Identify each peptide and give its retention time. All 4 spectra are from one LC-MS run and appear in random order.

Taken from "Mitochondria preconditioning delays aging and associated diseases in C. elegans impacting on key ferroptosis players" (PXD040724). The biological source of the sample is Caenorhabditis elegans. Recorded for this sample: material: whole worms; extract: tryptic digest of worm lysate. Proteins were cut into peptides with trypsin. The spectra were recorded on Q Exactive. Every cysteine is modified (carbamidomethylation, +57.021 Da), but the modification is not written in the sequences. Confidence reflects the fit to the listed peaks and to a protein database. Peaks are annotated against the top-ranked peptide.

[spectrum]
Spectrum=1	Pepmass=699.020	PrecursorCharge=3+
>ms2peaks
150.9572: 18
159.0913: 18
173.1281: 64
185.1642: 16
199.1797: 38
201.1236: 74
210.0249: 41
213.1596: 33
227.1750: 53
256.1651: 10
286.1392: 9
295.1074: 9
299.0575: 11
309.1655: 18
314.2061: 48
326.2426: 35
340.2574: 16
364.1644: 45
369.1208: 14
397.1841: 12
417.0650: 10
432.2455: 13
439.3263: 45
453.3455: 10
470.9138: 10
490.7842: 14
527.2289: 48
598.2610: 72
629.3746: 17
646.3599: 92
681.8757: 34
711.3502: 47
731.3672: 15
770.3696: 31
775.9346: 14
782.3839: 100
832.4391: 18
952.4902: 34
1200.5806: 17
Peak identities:
a2: 173.1281
VL-CO internal: 185.1642
LI-CO internal: 199.1797
b2: 201.1236
VL internal: 213.1596
LI internal: 227.1750
ALA internal: 256.1651
PTS internal: 286.1392
b3: 314.2061
VLI internal: 326.2426
y3: 364.1644
y4: 527.2289
y5: 598.2610
y6: 711.3502
y15^2: 770.3696
y7: 782.3839
y9: 952.4902
b12: 1200.5806
Suggested sequence: TVLIEPTSGNMGIALAYCGK - firm
RT (min): 129.7

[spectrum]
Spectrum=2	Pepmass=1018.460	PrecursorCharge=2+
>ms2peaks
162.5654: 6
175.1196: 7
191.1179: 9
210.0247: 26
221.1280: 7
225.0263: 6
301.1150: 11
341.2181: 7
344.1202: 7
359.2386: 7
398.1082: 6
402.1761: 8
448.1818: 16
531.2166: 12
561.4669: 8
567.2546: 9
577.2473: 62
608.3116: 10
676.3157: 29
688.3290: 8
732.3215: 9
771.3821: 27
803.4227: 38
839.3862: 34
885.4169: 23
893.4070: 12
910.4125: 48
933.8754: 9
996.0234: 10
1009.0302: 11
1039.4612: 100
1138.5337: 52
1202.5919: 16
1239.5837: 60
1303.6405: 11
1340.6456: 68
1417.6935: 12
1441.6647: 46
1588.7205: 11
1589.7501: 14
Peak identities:
y1: 175.1196
a2: 191.1179
AGGD internal: 301.1150
b5: 448.1818
y5: 577.2473
y6: 676.3157
y7: 839.3862
y8-NH3: 893.4070
y8: 910.4125
y9: 1039.4612
y10: 1138.5337
y11: 1239.5837
y12: 1340.6456
y13: 1441.6647
y14: 1588.7205
Suggested sequence: FAGGDFTTTVEAYVACNGR - firm
RT (min): 136.8

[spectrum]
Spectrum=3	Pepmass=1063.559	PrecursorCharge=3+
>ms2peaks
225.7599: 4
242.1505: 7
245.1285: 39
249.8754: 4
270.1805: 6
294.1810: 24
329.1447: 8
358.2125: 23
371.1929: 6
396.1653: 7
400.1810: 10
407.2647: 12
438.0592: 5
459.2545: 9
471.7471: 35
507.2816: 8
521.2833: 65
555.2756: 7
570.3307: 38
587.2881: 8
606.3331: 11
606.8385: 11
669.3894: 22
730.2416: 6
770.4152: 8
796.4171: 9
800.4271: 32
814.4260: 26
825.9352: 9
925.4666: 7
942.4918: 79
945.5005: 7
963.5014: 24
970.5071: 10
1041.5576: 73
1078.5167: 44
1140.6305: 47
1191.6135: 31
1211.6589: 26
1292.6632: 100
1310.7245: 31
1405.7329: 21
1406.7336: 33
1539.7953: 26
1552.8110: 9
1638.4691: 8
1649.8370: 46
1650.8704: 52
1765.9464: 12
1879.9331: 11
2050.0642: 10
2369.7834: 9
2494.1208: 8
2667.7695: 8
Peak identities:
b3: 242.1505
PF internal: 245.1285
VVA internal: 270.1805
y2: 294.1810
VND internal: 329.1447
PFI internal: 358.2125
b4: 371.1929
AVND internal: 400.1810
y3: 407.2647
b9^2: 471.7471
b10^2: 521.2833
y4: 570.3307
b12^2: 606.3331
b12^2 iso1: 606.8385
y5: 669.3894
b15^2: 770.4152
b8-H2O: 796.4171
y6: 800.4271
b8: 814.4260
b9-NH3: 925.4666
b9: 942.4918
y7: 963.5014
b10: 1041.5576
y8: 1078.5167
b11: 1140.6305
y9: 1191.6135
b12: 1211.6589
y10: 1292.6632
b13: 1310.7245
y11: 1405.7329
y11 iso1: 1406.7336
b15: 1539.7953
y12: 1552.8110
y13: 1649.8370
b17-H2O: 1765.9464
Suggested sequence: AAVEKDTVQVVAVNDPFITIDYMVYLFK - firm
RT (min): 206.1

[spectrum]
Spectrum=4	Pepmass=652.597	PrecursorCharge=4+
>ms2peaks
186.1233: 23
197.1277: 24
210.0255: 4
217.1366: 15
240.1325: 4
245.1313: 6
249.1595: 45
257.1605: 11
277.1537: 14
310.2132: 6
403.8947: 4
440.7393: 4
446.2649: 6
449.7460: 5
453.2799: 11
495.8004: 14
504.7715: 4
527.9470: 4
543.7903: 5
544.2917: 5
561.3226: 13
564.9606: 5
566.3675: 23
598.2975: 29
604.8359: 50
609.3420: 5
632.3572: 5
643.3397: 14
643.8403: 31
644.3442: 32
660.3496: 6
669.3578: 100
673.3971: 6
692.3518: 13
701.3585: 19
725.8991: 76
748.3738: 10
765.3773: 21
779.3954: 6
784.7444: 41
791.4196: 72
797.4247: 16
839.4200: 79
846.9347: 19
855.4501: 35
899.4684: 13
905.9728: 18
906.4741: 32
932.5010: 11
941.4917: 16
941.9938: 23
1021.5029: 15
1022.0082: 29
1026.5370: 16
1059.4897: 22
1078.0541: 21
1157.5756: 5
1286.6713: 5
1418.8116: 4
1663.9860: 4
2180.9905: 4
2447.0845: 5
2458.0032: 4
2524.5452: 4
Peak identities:
GK internal: 186.1233
PV internal: 197.1277
ML-CO internal: 217.1366
b3-NH3: 240.1325
ML internal: 245.1313
b3: 257.1605
PVI internal: 310.2132
b9-H2O^2: 440.7393
y7^2: 446.2649
b9^2: 449.7460
b5: 453.2799
y8^2: 495.8004
b10-H2O^2: 504.7715
y13^3: 527.9470
y9^2: 561.3226
b6: 566.3675
y10^2: 604.8359
y5-NH3: 609.3420
y11-H2O^2: 660.3496
y11^2: 669.3578
y12^2: 725.8991
y13^2: 791.4196
b8: 797.4247
y14-NH3^2: 846.9347
y14^2: 855.4501
y15^2: 905.9728
y15^2 iso1: 906.4741
y16^2: 941.4917
y16^2 iso1: 941.9938
y17^2: 1021.5029
y17^2 iso1: 1022.0082
b10: 1026.5370
y18^2: 1078.0541
b11: 1157.5756
Suggested sequence: AGKPVICATQMLESMVHKPRPTR - firm
RT (min): 84.8